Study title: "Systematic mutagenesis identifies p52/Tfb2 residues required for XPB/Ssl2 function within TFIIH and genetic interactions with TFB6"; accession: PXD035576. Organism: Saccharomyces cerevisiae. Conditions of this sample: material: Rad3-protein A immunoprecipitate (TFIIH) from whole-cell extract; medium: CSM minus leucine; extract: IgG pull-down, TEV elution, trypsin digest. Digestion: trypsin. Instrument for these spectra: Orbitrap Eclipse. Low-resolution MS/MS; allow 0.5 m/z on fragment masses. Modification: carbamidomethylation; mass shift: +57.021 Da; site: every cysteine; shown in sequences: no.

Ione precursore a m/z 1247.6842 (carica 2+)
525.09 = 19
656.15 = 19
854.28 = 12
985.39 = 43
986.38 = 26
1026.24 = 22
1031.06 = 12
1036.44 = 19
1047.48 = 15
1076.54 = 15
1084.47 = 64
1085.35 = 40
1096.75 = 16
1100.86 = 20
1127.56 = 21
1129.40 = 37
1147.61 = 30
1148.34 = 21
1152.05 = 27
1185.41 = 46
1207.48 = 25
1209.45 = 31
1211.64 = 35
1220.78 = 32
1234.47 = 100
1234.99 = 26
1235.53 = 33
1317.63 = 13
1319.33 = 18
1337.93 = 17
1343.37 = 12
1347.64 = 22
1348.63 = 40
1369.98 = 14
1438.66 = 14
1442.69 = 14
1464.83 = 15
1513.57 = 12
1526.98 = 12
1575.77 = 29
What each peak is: {"1036.44": "y10", "1234.47": "y12", "1347.64": "y13", "1147.61": "b12", "1442.69": "y14-H2O", "1129.40": "b12-H2O"}
Shortlist:
- GLILTMGSFGGLIPTPLLATYSGSK (prob. 60%)
Measured neutral mass: 2493.354 Da